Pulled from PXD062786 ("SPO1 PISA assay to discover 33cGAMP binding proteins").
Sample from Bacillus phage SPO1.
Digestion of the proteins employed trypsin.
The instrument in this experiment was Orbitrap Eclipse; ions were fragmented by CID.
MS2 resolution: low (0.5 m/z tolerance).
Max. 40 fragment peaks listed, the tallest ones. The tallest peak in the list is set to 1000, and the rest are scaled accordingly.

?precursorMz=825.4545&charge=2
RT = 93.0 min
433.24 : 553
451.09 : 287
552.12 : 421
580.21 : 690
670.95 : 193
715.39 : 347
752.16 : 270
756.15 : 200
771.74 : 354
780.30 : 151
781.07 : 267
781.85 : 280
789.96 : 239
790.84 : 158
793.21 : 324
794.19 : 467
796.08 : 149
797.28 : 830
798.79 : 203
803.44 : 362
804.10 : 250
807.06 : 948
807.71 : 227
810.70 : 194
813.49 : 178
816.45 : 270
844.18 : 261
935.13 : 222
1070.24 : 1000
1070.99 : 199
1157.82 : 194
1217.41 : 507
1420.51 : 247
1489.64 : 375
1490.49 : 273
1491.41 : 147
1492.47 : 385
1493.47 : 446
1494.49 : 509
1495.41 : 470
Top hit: [+304.2071]-QFPEEYTK[+304.2071]
Probability: 99%
Elemental formula: C64[13C]14H118N12[15N]4O22; Intensity explained: 32%; Bond coverage: 5 of 7; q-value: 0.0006; Measured neutral mass: 1648.894 Da; Order not shown by the fragments: P3-E4, Y6-T7
What each peak is: 433.24 (b1 or y1-H2O); 451.09 (y1); 552.12 (y2 or a2); 580.21 (b2); 715.39 (y3); 816.45 (p-H2O 2+); 844.18 (y4); 935.13 (b5); 1070.24 (y6); 1217.41 (y7)